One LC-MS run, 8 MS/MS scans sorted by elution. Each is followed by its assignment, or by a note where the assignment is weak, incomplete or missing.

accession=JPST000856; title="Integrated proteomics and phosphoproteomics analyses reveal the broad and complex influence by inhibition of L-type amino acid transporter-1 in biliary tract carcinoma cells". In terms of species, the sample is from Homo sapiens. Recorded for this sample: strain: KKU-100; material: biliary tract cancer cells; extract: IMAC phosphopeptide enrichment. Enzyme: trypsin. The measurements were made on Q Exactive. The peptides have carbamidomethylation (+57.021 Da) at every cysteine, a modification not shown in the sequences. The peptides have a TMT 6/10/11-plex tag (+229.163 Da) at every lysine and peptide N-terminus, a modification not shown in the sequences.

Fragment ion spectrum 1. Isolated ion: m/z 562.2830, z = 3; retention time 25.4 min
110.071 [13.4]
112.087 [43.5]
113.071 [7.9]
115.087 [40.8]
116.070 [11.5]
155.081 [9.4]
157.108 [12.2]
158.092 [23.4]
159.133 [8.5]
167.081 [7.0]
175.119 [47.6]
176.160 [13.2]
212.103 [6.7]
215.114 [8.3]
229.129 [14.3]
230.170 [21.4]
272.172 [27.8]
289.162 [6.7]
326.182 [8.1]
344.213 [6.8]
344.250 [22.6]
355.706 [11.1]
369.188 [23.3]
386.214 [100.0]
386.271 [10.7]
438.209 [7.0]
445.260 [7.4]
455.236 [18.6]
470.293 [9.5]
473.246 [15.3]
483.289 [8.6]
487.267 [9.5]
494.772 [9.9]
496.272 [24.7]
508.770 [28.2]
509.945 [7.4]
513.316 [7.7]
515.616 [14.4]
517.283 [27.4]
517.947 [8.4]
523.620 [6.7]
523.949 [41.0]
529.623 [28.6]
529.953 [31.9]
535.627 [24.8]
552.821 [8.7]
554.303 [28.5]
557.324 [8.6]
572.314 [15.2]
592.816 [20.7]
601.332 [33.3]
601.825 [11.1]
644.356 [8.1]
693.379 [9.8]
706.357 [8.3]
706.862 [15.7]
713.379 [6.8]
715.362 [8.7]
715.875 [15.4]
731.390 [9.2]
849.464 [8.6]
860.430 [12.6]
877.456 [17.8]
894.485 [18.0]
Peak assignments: 112.087 [immonium R-NH3], 155.081 [internal-PG], 157.108 [y1-H2O], 158.092 [y1-NH3], 175.119 [y1], 212.103 [internal-PGG], 215.114 [y2-NH3], 230.170 [cleaved tag], 289.162 [y3], 355.706 [y7-H3PO4(2+)], 369.188 [y4-NH3], 386.214 [y4], 386.271 [b1], 455.236 [y5-H3PO4], 470.293 [b2-NH3], 508.770 [b7-NH3(2+)], 517.283 [b7(2+)], 529.623 [parent-H3PO4(3+)], 529.953 [parent-H3PO4(3+) 13C], 554.303 [y6-H3PO4], 557.324 [b3-NH3], 601.332 [b9-H3PO4(2+)], 644.356 [b4-NH3], 731.390 [b5-NH3], 849.464 [a6], 860.430 [b6-NH3], 877.456 [b6]
Top candidate: RTSSSERVS[Phospho]PGGR, probability 99%
Elemental formula: C61[13C]4H115N23[15N]O26P
Protein's organism: Homo sapiens

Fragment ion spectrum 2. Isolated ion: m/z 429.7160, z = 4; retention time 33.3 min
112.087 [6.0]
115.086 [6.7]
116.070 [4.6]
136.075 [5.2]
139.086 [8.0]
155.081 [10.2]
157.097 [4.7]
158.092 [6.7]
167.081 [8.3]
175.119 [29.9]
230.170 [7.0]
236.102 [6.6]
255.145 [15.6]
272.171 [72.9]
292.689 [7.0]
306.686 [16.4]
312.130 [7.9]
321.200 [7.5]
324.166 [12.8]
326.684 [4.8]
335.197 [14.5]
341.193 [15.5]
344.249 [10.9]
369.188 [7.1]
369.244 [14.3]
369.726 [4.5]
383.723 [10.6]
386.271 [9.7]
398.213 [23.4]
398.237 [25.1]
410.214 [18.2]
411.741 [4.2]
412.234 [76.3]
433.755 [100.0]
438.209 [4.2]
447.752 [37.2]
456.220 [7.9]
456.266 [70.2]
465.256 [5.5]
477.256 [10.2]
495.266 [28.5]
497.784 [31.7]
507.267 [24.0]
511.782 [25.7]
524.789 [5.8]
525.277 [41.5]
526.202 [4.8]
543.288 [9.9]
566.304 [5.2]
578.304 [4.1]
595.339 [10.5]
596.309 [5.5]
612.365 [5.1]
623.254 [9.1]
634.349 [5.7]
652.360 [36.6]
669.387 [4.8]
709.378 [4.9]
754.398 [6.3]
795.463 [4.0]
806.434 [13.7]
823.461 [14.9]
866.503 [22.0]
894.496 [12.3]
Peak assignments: 112.087 [immonium R-NH3], 155.081 [internal-GP], 158.092 [y1-NH3], 175.119 [y1], 230.170 [cleaved tag], 255.145 [y2-NH3], 272.171 [y2], 306.686 [b3(2+)], 312.130 [y5(2+)], 326.684 [b4-NH3(2+)], 335.197 [b4(2+)], 341.193 [y3-H3PO4], 383.723 [b5(2+)], 386.271 [b1], 412.234 [b6(2+)], 447.752 [b7(2+)], 511.782 [b8(2+)], 525.277 [y5-H3PO4], 526.202 [y4], 595.339 [b3-NH3], 596.309 [y6-H3PO4], 612.365 [b3], 623.254 [y5], 652.360 [b4-NH3], 669.387 [b4], 795.463 [a6], 806.434 [b6-NH3], 823.461 [b6], 866.503 [a7], 894.496 [b7]
Top candidate: RPEGPGAQAPSS[Phospho]PR, probability 98%
Elemental formula: C66[13C]4H116N22[15N]O25P
Protein's organism: Homo sapiens

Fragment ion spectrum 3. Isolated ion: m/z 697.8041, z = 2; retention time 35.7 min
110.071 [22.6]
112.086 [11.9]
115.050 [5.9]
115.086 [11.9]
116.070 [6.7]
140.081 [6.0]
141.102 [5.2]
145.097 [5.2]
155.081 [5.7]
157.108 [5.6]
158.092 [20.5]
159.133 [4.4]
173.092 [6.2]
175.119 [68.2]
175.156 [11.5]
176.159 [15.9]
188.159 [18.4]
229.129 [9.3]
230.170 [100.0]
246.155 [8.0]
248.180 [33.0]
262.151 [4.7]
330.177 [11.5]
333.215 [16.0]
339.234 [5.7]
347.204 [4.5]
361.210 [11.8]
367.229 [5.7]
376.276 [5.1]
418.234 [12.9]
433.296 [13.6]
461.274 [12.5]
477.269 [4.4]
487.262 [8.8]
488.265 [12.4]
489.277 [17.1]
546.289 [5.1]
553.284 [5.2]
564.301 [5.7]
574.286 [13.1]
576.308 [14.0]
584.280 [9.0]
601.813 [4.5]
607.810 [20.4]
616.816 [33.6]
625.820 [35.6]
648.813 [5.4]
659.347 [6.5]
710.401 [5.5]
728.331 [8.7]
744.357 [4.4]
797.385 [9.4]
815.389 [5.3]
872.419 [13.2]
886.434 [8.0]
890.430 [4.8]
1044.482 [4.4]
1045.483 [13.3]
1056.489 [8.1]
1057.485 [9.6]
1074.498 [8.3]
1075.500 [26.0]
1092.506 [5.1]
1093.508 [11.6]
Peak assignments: 112.086 [immonium R-NH3], 157.108 [y1-H2O], 158.092 [y1-NH3], 175.119 [y1], 229.129 [y2-NH3], 230.170 [cleaved tag], 246.155 [y2], 330.177 [y3-NH3], 333.215 [a1], 347.204 [y3], 361.210 [b1], 418.234 [b2], 489.277 [y5], 574.286 [b4-H3PO4], 576.308 [y6], 648.813 [parent-H3PO4(2+)], 659.347 [y7-CH4SO]
Top candidate: MGS[Phospho]SM[Oxidation]SAATAR, probability 70%; or MGSS[Phospho]M[Oxidation]SAATAR, probability 25%
Localization is not certain.
Protein's organism: Homo sapiens

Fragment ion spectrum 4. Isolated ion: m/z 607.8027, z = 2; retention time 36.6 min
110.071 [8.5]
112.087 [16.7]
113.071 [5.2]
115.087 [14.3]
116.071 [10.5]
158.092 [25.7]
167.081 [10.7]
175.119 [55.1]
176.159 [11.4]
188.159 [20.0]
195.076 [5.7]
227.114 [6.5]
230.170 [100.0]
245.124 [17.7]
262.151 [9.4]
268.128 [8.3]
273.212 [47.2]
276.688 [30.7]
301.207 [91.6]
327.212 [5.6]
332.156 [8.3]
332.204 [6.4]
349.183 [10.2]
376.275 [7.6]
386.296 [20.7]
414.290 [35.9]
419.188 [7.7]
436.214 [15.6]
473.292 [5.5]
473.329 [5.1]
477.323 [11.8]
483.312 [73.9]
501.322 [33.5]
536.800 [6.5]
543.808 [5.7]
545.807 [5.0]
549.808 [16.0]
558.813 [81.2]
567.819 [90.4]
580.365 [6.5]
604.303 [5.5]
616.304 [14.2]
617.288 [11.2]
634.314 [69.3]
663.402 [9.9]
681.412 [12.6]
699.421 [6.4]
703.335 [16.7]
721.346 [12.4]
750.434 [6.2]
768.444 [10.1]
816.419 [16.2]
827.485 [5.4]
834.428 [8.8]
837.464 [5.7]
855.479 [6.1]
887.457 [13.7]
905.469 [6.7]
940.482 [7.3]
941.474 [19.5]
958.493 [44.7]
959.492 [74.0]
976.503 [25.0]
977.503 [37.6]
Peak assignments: 112.087 [immonium R-NH3], 158.092 [y1-NH3], 175.119 [y1], 230.170 [cleaved tag], 245.124 [y2-NH3], 262.151 [y2], 273.212 [a1], 301.207 [b1], 332.156 [y3-NH3], 349.183 [y3], 386.296 [a2], 414.290 [b2], 419.188 [y4-NH3], 436.214 [y4], 483.312 [b3-H3PO4], 558.813 [parent-H3PO4(2+)], 580.365 [b4-H3PO4], 616.304 [y6-H2O], 617.288 [y6-NH3], 634.314 [y6], 681.412 [b5-H3PO4], 703.335 [y7-H3PO4], 768.444 [b6-H3PO4], 816.419 [y8-H3PO4], 855.479 [b7-H3PO4]
Top candidate: AIS[Phospho]PTSSSR, probability 98%
Elemental formula: C44[13C]4H85N13[15N]O20P
Protein's organism: Homo sapiens

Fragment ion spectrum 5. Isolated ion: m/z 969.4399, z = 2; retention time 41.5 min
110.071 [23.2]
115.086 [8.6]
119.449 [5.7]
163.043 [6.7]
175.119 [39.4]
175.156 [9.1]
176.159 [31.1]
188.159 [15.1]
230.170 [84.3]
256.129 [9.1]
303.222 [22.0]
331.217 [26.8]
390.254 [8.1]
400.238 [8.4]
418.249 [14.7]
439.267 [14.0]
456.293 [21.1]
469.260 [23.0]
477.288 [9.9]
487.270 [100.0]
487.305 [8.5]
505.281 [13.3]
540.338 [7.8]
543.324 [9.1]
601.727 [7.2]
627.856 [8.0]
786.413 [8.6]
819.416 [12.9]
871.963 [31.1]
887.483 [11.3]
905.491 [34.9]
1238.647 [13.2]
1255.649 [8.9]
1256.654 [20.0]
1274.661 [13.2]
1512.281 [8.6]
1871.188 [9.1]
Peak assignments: 110.071 [immonium H], 175.119 [y1], 230.170 [cleaved tag], 256.129 [internal-SPA], 303.222 [a1], 331.217 [b1], 390.254 [a2], 400.238 [b2-H2O], 418.249 [b2], 439.267 [y4-NH3], 456.293 [y4], 487.270 [b3-H3PO4], 543.324 [y5], 887.483 [y8-H2O], 905.491 [y8], 1255.649 [y12-H3PO4]
Top candidate: TSS[Phospho]PPSS[Phospho]PQHSPALR, probability 50%; or TSSPPS[Phospho]S[Phospho]PQHSPALR, probability 30%; or TSS[Phospho]PPS[Phospho]SPQHSPALR, probability 5%; or TSSPPSS[Phospho]PQHS[Phospho]PALR, probability 5%
Localization is not certain.
Protein's organism: Homo sapiens

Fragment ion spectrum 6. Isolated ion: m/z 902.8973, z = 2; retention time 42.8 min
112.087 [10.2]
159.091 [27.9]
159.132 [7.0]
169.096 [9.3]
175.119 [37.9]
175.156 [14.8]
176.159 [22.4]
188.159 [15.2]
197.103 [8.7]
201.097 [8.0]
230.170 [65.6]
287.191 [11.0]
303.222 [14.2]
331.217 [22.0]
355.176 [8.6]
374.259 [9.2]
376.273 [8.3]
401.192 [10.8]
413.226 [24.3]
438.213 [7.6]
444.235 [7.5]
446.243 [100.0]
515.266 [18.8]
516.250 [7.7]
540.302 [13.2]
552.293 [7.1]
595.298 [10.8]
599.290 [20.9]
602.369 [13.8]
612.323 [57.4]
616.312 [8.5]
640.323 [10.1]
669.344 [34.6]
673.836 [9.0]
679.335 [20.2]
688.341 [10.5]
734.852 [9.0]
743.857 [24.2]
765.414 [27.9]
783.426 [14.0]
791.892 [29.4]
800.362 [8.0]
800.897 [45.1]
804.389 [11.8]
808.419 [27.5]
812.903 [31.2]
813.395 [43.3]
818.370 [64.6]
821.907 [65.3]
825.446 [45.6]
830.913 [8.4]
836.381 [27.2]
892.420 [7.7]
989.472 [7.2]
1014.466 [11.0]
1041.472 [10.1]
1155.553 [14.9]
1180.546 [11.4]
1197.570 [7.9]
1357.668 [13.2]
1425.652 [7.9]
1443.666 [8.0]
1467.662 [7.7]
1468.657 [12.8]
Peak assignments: 112.087 [immonium R-NH3], 159.091 [immonium W], 175.119 [y1], 230.170 [cleaved tag], 303.222 [a1], 331.217 [b1], 355.176 [internal-PAW], 444.235 [y3-CH4SO], 446.243 [b2], 515.266 [b3-H3PO4], 516.250 [b8-H3PO4(2+)], 612.323 [y5-CH4SO], 616.312 [b4-H3PO4], 818.370 [b6-H3PO4], 825.446 [y7-CH4SO]
Top candidate: TDS[Phospho]TSDGRPAWM[Oxidation]R, probability 55%; or TDSTS[Phospho]DGRPAWM[Oxidation]R, probability 35%; or TDST[Phospho]SDGRPAWM[Oxidation]R, probability 10%
Localization is not certain.
Protein's organism: Homo sapiens

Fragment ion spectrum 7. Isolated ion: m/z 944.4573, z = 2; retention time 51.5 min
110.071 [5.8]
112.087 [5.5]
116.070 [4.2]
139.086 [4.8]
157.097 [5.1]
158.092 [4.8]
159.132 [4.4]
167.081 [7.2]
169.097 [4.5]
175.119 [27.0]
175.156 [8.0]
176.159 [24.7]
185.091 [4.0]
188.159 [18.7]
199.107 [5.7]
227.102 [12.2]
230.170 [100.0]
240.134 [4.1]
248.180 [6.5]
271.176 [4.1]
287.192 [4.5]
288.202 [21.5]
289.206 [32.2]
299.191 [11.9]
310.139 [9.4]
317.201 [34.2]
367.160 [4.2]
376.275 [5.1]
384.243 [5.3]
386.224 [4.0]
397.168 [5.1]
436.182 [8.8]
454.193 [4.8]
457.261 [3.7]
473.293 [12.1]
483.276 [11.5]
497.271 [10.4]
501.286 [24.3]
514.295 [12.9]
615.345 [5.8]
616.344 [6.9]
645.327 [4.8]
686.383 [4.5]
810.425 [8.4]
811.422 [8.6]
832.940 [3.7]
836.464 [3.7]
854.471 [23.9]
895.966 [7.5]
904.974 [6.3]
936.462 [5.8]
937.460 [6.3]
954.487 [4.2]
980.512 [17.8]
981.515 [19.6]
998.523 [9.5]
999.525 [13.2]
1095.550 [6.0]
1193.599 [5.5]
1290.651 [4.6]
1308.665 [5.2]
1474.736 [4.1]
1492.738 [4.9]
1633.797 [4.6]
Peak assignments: 112.087 [immonium R-NH3], 157.097 [internal-PS-CO], 158.092 [y1-NH3], 167.081 [internal-PS-H2O], 169.097 [internal-PA], 175.119 [y1], 185.091 [internal-PS], 199.107 [internal-TP], 227.102 [internal-PE], 230.170 [cleaved tag], 240.134 [internal-PAA], 271.176 [y2-NH3], 288.202 [y2], 289.206 [a1], 310.139 [internal-PPD], 317.201 [b1], 367.160 [internal-PPDG], 397.168 [internal-SPPD], 473.293 [a3], 483.276 [b3-H2O], 497.271 [y4-NH3], 501.286 [b3], 514.295 [y4], 615.345 [y5], 645.327 [y13-H3PO4(2+)], 686.383 [y6], 810.425 [b6], 811.422 [b6 13C], 836.464 [y8-H2O], 854.471 [y8], 936.462 [b8-H3PO4], 937.460 [b8-H3PO4 13C], 980.512 [y10-H3PO4], 981.515 [y10-H3PO4 13C], 1095.550 [y11-H3PO4]
Top candidate: SPSPPDGS[Phospho]PAATPEIR, probability 99%
Elemental formula: C75[13C]4H128N20[15N]O30P
Protein's organism: Homo sapiens

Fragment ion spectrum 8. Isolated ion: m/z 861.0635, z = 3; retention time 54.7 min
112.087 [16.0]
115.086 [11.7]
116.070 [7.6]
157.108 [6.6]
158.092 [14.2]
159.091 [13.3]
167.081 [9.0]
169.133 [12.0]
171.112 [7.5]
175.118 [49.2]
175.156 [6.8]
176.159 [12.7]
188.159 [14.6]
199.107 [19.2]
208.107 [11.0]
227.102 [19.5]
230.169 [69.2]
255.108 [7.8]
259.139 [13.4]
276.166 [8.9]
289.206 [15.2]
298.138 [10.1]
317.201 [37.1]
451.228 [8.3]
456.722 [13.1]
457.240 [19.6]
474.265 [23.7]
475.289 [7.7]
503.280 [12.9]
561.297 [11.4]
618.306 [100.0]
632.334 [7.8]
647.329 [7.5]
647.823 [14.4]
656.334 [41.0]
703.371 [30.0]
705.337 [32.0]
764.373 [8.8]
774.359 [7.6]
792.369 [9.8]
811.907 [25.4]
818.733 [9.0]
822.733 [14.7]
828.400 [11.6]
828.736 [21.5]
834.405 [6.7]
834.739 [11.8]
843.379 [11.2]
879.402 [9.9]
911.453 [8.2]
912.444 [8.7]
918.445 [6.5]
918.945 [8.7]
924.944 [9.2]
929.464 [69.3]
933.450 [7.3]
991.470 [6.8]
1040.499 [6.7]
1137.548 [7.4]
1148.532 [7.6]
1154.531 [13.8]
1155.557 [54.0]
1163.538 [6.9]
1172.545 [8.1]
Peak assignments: 112.087 [immonium R-NH3], 157.108 [y1-H2O], 158.092 [y1-NH3], 159.091 [immonium W], 171.112 [internal-PT-CO], 175.118 [y1], 199.107 [internal-PT], 227.102 [internal-PE], 230.169 [cleaved tag], 259.139 [y2-NH3], 276.166 [y2], 289.206 [a1], 298.138 [internal-PEA], 317.201 [b1], 456.722 [y9-NH3(2+)], 457.240 [y4-NH3], 474.265 [y4], 475.289 [a2], 503.280 [b2], 561.297 [y5], 618.306 [b3], 632.334 [y6], 647.329 [y12-H2O(2+)], 647.823 [y12-NH3(2+)], 656.334 [y12(2+)], 703.371 [y7], 705.337 [b4], 764.373 [a5], 774.359 [b5-H2O], 792.369 [b5], 811.907 [y15(2+)], 828.400 [parent-H3PO4(3+)], 828.736 [parent-H3PO4(3+) 13C], 911.453 [y9-H2O], 912.444 [y9-NH3], 929.464 [y9], 933.450 [y18-H3PO4(2+)], 1040.499 [y10-H2O], 1137.548 [y11-H2O], 1155.557 [y11], 1172.545 [b9-H3PO4]
Top candidate: SWDSSS[Phospho]PVDRPEPEAASPTTR, probability 98%
Elemental formula: C103[13C]4H167N29[15N]O42P
Protein's organism: Homo sapiens